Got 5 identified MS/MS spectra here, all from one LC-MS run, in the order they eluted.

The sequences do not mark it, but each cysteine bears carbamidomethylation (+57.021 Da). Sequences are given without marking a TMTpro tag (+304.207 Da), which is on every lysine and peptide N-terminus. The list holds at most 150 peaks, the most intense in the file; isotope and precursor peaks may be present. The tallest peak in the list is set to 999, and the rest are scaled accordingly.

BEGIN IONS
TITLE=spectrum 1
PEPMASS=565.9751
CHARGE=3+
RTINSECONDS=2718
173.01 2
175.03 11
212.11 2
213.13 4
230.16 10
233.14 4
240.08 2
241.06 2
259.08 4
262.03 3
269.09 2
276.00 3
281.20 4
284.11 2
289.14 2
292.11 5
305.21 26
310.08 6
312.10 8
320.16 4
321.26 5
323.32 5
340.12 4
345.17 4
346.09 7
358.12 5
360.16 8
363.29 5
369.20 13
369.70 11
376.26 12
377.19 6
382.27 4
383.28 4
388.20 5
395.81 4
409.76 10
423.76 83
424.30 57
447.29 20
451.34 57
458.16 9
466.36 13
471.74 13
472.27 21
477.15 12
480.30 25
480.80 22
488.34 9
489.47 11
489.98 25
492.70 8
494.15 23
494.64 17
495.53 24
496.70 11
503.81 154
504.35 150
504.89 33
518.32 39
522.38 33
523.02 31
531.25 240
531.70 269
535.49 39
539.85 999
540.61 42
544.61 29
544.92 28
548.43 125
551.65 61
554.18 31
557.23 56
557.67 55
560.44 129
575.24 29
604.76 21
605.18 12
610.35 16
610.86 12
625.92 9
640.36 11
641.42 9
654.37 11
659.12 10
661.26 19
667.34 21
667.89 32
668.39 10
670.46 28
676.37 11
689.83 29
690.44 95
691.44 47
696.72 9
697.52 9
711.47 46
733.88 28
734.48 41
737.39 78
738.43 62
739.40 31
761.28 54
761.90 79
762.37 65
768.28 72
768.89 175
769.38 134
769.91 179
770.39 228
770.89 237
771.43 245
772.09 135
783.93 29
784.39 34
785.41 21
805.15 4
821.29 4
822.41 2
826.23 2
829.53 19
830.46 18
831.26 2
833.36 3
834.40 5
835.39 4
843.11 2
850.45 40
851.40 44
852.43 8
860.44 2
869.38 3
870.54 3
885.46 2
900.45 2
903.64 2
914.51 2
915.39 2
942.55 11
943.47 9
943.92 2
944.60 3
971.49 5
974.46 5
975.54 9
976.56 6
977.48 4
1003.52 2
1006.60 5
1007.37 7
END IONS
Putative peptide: AAAGDRLPYNSTR
Confidence: 90%
Peak annotations: [(503.81, "y8 2+"), (690.44, "b5"), (423.76, "b6 2+"), (737.39, "y6"), (691.44, "b5 13C"), (850.45, "y7"), (518.32, "b3"), (575.24, "b4"), (480.30, "b7 2+"), (667.34, "b10 2+")]

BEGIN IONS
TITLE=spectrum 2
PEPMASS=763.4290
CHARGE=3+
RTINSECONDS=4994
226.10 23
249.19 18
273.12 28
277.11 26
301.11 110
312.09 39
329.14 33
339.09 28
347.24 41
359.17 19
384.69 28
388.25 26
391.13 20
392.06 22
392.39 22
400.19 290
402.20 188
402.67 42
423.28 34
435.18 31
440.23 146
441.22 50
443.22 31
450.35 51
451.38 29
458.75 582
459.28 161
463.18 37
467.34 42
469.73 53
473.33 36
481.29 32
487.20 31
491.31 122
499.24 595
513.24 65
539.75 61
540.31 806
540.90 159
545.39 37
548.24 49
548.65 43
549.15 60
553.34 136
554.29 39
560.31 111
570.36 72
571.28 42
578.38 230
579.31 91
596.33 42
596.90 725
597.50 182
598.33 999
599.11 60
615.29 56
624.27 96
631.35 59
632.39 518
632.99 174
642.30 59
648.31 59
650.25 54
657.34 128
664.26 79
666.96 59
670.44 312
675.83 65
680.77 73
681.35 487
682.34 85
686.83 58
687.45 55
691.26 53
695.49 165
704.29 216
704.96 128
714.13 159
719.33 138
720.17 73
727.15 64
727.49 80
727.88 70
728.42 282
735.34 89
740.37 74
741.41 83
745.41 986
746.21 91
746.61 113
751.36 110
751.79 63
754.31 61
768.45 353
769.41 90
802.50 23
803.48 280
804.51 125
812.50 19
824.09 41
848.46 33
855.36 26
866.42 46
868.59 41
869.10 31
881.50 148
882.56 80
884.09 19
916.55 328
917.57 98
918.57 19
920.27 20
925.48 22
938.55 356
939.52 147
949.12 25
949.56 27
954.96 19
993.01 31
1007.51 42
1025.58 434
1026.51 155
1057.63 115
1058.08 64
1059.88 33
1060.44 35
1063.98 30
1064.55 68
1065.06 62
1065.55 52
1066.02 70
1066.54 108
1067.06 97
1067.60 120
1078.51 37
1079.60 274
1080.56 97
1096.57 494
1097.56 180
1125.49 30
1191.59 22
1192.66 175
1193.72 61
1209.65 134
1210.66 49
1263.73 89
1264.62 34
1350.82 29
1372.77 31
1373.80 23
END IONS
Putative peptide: SVSPQLYIASGISGAIQHR
Confidence: 99%
Peak annotations: [(458.75, "b6 2+ or y13 3+"), (632.39, "b9 2+"), (1096.57, "y11"), (681.35, "y6"), (1025.58, "y10"), (938.55, "y9"), (768.45, "y7"), (916.55, "b6"), (803.48, "b5"), (1079.60, "b7"), (578.38, "b3"), (704.29, "b11 2+"), (1097.56, "y11 13C"), (1192.66, "b8"), (695.49, "b11-H2O 2+"), (1026.51, "y10 13C"), (881.50, "y8"), (939.52, "y9 13C"), (440.23, "y3"), (553.34, "y4"), (1209.65, "y12"), (657.34, "b4-H2O"), (491.31, "b2"), (1057.63, "b18 2+"), (560.31, "b3-H2O"), (751.36, "y7-NH3"), (917.57, "b6 13C"), (1080.56, "b7 13C"), (624.27, "y5"), (579.31, "b3 13C"), (769.41, "y7 13C"), (1263.73, "b9"), (682.34, "y6 13C"), (882.56, "y8 13C"), (1193.72, "b8 13C"), (469.73, "y9 2+"), (1210.66, "y12 13C"), (312.09, "y2"), (554.29, "y4 13C"), (473.33, "b2-H2O"), (1264.62, "b9 13C"), (1372.77, "y13"), (1350.82, "b10"), (949.12, "y18 2+"), (1373.80, "y13 13C")]

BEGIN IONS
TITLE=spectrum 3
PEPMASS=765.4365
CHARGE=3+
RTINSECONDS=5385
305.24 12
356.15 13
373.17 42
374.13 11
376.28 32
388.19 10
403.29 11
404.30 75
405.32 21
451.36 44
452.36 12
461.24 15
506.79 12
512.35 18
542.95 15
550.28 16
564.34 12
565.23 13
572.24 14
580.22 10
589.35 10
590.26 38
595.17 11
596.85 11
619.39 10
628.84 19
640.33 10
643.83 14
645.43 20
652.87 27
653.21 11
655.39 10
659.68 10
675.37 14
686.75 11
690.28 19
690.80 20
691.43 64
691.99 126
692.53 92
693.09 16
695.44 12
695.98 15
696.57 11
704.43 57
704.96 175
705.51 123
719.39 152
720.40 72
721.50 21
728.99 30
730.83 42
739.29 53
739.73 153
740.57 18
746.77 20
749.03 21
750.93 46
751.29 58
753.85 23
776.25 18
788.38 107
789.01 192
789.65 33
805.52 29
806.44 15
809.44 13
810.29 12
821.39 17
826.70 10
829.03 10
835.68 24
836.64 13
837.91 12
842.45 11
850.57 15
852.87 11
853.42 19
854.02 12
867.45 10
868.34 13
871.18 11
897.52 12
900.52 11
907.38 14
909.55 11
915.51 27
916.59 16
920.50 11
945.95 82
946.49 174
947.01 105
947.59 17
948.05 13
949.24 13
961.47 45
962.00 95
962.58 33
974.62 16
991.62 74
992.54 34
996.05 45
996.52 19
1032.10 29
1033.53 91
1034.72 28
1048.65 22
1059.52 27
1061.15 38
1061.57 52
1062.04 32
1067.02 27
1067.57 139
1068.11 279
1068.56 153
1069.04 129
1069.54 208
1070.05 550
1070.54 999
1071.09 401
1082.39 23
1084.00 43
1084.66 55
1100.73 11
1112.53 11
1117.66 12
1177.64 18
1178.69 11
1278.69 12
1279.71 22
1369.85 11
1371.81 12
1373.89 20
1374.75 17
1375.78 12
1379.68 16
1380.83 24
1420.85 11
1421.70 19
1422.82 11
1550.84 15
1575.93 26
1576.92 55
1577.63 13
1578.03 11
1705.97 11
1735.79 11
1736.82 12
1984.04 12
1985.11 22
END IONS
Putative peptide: VWEPVTTWWKPTR
Confidence: 90%
Peak annotations: [(946.49, "y12 2+"), (739.73, "y9 2+"), (719.39, "b3"), (962.00, "b10 2+"), (404.30, "b1"), (991.62, "y5"), (720.40, "b3 13C"), (691.43, "a3"), (373.17, "y3"), (590.26, "b2"), (992.54, "y5 13C"), (376.28, "a1"), (805.52, "y4"), (915.51, "b5"), (1575.93, "y10"), (405.32, "b1 13C"), (916.59, "b5 13C"), (806.44, "y4 13C"), (374.13, "y3 13C")]

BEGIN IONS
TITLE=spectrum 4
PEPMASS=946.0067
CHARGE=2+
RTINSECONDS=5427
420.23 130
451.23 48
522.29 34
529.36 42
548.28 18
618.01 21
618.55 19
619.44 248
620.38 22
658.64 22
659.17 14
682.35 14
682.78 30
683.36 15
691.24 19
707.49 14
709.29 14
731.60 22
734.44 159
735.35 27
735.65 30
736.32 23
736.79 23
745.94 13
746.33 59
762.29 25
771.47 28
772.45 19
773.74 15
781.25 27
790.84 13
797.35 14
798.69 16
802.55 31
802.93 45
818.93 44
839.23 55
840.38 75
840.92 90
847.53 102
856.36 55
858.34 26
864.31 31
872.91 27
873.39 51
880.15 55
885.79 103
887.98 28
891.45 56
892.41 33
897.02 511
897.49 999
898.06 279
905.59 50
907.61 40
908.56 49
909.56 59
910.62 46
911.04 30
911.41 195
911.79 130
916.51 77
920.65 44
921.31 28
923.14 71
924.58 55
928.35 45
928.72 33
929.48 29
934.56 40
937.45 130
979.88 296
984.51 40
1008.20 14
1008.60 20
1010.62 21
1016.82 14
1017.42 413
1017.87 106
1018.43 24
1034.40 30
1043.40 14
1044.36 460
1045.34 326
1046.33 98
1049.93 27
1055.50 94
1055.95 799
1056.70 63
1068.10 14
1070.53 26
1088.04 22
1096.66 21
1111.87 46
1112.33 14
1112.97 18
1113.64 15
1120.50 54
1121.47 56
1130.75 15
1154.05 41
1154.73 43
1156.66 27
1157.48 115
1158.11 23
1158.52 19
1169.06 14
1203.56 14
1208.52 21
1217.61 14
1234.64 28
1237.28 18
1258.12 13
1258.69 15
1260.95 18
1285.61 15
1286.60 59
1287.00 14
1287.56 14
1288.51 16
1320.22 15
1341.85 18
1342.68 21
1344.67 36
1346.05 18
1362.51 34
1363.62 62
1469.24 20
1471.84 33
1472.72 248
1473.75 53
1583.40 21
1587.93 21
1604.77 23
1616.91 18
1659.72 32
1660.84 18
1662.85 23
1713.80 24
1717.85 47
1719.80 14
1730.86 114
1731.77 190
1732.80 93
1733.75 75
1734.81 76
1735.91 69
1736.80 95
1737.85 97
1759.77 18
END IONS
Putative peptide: DWETFHIEQLLR
Confidence: 90%
Peak annotations: [(1055.95, "y8"), (1472.72, "b9-H2O"), (420.23, "b1"), (891.45, "y7-NH3"), (1120.50, "b6"), (908.56, "y7"), (529.36, "y4"), (1344.67, "b8-H2O"), (1362.51, "b8"), (1471.84, "y11"), (892.41, "y7-NH3 13C"), (771.47, "y6"), (1156.66, "y9")]

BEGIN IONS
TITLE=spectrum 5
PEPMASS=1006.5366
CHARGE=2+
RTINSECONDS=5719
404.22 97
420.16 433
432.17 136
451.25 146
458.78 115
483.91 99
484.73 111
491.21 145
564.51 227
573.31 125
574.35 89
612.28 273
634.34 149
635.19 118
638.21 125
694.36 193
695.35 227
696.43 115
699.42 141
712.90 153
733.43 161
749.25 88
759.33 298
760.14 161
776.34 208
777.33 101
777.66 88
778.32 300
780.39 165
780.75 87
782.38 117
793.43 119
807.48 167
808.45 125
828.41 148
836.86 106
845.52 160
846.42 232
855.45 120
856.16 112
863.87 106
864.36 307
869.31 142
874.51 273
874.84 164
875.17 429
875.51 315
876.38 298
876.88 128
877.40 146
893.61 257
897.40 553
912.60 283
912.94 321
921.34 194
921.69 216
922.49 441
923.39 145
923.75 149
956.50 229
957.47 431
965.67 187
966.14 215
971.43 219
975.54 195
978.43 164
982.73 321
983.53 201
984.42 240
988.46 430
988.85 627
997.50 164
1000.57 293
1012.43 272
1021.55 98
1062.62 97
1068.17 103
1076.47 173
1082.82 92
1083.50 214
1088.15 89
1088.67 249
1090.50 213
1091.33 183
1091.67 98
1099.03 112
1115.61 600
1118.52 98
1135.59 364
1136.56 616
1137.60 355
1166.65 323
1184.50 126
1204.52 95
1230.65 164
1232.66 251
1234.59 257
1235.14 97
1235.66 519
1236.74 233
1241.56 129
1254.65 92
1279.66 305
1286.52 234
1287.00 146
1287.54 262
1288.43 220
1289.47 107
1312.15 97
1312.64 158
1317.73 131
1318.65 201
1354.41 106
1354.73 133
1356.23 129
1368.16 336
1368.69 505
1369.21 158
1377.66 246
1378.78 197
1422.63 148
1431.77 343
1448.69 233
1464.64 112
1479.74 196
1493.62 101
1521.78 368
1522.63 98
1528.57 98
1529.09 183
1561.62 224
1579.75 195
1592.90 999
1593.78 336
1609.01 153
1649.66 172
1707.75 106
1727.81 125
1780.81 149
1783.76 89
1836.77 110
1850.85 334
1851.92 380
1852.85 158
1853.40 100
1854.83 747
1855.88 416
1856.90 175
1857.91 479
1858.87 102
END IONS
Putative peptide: DAGSFDDATGLLTVLGR
Confidence: 99%
Peak annotations: [(1592.90, "y16"), (1115.61, "y11"), (897.40, "b6"), (420.16, "b1"), (1521.78, "y15"), (1593.78, "y16 13C"), (1000.57, "y10"), (1012.43, "b7"), (1377.66, "y13"), (984.42, "a7"), (1083.50, "b8"), (1378.78, "y13 13C"), (997.50, "precursor-H2O 2+"), (1230.65, "y12"), (1780.81, "b15"), (828.41, "y8"), (491.21, "b2"), (1241.56, "b10"), (1184.50, "b9"), (782.38, "b5"), (1522.63, "y15 13C")]

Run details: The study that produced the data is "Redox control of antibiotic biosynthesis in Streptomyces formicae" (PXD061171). The material is from Streptomyces formicae. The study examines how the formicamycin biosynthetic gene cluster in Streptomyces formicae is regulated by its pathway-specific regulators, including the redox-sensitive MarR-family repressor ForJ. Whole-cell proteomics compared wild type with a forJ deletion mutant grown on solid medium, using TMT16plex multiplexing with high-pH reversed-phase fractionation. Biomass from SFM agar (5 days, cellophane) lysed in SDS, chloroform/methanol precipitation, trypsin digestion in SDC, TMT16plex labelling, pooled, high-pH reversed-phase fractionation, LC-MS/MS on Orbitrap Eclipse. Recorded for this sample: material: whole-cell biomass; medium: SFM agar; time: 5 days growth. The peptides result from digestion with trypsin. Acquired on Orbitrap Eclipse with CID. MS2 resolution: low (0.5 m/z tolerance).